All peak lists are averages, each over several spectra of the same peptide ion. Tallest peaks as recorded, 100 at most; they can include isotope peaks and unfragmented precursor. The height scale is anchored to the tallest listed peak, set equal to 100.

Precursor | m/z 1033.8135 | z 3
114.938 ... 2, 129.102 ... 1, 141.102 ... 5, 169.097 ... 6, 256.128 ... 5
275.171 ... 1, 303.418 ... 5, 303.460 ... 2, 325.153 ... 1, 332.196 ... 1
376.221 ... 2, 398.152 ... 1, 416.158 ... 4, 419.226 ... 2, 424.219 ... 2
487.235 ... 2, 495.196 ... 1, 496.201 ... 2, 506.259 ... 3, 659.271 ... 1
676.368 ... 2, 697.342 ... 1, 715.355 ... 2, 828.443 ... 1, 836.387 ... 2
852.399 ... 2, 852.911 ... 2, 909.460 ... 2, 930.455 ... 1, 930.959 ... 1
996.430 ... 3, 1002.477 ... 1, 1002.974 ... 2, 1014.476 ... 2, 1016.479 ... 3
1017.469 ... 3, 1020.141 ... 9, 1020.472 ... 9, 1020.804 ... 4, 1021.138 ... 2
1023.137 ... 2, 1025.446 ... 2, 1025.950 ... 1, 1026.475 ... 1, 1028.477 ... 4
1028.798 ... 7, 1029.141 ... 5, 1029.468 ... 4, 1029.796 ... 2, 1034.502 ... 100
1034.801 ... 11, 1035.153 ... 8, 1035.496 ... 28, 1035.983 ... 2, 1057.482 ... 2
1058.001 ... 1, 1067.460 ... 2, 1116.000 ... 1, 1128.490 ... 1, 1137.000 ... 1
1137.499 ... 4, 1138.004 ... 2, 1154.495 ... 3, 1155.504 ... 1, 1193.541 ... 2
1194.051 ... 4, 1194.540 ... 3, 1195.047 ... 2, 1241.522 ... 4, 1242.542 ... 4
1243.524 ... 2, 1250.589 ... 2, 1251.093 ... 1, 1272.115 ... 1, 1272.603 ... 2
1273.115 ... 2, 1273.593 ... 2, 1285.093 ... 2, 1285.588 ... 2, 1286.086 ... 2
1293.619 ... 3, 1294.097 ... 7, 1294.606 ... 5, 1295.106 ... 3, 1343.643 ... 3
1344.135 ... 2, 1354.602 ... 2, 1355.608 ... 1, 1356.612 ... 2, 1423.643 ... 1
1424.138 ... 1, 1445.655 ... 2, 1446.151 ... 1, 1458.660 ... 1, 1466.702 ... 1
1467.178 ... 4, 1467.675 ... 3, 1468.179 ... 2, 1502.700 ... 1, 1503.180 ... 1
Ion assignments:
mz,ion
275.171,y2 +QK
332.196,y3 +G
419.226,y4 +S
506.259,y5 +S
676.368,y7 +GL
836.387,y8 +C(cam)
996.430,y9 +C(cam)
1067.460,y10 +A
1154.495,y11 +S
1241.522,y12 +S
1354.602,y13 +L
169.097,b2 +PA
256.128,b3 +S
416.158,b4 +C(cam)
715.355,b7 +VSL
828.443,b8 +L
1502.700,b13
129.102,y1-H2O
1137.499,y11-NH3
398.152,b4-H2O
697.342,b7-H2O
141.102,a2
1155.504,y11+i
1242.542,y12+i
1355.608,y13+i
1356.612,y13+2i
Best candidate: PASC(cam)VSLLC(cam)RPTC(cam)SRLSSAC(cam)C(cam)GLSSGQK (firm, 99%)
Share of listed intensity explained: 17%
Order not fixed by the main ion series: P1-A2, V5-L7, C9-C13, S14-R15, G22-L23, Q27-K28

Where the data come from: Species of origin: Escherichia coli. Precursors were fragmented using HCD.